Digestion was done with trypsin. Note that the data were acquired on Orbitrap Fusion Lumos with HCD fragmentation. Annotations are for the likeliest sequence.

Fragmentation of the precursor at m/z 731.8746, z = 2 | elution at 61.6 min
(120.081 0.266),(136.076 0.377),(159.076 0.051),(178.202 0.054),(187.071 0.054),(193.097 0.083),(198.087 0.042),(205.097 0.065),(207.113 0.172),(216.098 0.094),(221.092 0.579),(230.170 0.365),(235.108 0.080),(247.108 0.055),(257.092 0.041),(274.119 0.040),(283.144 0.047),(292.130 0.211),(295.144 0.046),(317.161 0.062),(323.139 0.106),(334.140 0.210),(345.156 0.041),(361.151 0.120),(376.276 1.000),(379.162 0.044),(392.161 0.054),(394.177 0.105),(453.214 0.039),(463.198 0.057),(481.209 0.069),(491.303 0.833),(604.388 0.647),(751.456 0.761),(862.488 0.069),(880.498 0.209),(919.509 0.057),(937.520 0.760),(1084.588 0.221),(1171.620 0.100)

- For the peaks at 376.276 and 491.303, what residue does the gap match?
  A residue mass of 115.027, that of aspartate (D), matches the observed gap of 115.027.

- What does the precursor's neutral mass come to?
  1461.735 Da, which is the difference m/z − 1.00728 multiplied by 2.

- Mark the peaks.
  376.276 [y1]; 491.303 [y2]; 604.388 [y3]; 751.456 [y4]; 880.498 [y5]; 937.520 [y6]; 1084.588 [y7]; 1171.620 [y8]; 221.092 [b2]; 292.130 [b3]; 379.162 [b4]; 862.488 [y5-H2O]; 919.509 [y6-H2O]; 274.119 [b3-H2O]; 361.151 [b4-H2O]; 193.097 [a2]; 159.076 [int AS]; 187.071 [int GE]; 198.087 [int GAS-H2O]; 205.097 [int FG]; 207.113 [int SF-CO]; 216.098 [int GAS]; 235.108 [int SF]; 334.140 [int FGE]; 481.209 [int FGEF]; 120.081 [imm. F]; 136.076 [imm. Y]; 230.170 [intact tag]

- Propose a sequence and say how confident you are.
  YGASFGEFIDK(tmt)
Assignment confidence: confident, 99%

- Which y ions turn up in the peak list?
  y1, y2, y3, y4, y5, y6, y7 and y8.